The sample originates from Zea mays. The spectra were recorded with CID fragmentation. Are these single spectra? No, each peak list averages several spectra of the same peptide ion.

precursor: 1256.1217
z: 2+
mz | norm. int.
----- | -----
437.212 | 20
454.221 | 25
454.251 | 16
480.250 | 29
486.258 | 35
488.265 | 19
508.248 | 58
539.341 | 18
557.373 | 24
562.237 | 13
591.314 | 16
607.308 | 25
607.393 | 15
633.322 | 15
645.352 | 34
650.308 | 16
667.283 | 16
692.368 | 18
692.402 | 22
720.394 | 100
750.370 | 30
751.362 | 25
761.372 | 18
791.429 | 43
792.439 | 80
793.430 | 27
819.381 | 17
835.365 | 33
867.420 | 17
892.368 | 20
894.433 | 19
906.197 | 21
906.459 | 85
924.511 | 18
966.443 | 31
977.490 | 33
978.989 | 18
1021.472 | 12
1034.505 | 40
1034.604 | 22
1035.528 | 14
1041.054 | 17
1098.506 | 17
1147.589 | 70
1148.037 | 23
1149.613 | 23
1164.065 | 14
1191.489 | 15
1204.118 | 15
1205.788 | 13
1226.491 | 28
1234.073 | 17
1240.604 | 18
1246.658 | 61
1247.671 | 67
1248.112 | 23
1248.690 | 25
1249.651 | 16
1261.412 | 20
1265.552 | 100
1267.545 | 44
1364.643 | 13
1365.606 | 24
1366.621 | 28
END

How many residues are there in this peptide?
Peptide length = 24 residues.

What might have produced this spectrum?
HDLAAVLADAGIVPSDTDTYPVDR
Estimated confidence: 99%

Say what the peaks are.
* 486.26 = y_4
* 750.37 = y_6
* 966.44 = y_8
* 1265.55 = y_11
* 1364.64 = y_12
* 437.21 = b_4
* 508.25 = b_5
* 607.31 = b_6
* 720.39 = b_7
* 791.43 = b_8
* 906.46 = b_9
* 977.49 = b_10
* 1034.51 = b_11
* 1147.59 = b_12
* 1246.66 = b_13
* 480.25 = a_5
* 692.40 = a_7
* 751.36 = y_6 isotope
* 1247.67 = b_13 isotope
* 1248.69 = b_13 2nd isotope